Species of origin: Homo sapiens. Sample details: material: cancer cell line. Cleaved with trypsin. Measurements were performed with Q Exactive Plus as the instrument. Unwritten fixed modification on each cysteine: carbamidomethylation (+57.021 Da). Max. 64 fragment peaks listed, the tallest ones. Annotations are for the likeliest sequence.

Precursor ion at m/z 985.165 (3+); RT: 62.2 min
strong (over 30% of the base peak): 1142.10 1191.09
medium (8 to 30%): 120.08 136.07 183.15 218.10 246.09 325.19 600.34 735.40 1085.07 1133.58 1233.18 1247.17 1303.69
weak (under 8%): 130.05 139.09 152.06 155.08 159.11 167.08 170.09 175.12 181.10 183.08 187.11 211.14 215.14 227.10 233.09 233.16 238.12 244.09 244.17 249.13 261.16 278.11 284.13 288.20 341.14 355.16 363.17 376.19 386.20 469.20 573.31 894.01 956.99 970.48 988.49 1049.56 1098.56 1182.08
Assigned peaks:
y2: 249.13
y3: 363.17
y5: 573.31
b2: 261.16
b3: 376.19
b16 2+: 956.99
b19 2+: 1098.56
b21 2+: 1191.09
b19-H3PO4 2+: 1049.56
b20-H3PO4 2+: 1085.07
b21-H3PO4 2+: 1142.10
b21-H2O 2+: 1182.08
b23-H3PO4 2+: 1247.17
a2: 233.16
internal PG: 155.08
internal PI-CO: 183.15
internal PI: 211.14
internal NM-CO: 218.10
internal DQ: 244.09
internal NM: 246.09
internal PQV: 325.19
internal PGEA: 355.16
Imm-F: 120.08
Ranked matches: {"LFDQQLS[Phospho]PGLRPRPQVPGEANPINMV": "90%"}
PTMs: phosphorylation on S7
Chemical formula: C127H206N37O40PS
Theoretical neutral mass: 2952.4681 Da
Backbone bonds with an ion: 7 of 25
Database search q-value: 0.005
Source protein: Phosphatidylinositol 3,4,5-trisphosphate 5-phosphatase 1 (INPP5D, Q92835)
Measured neutral mass: 2952.473 Da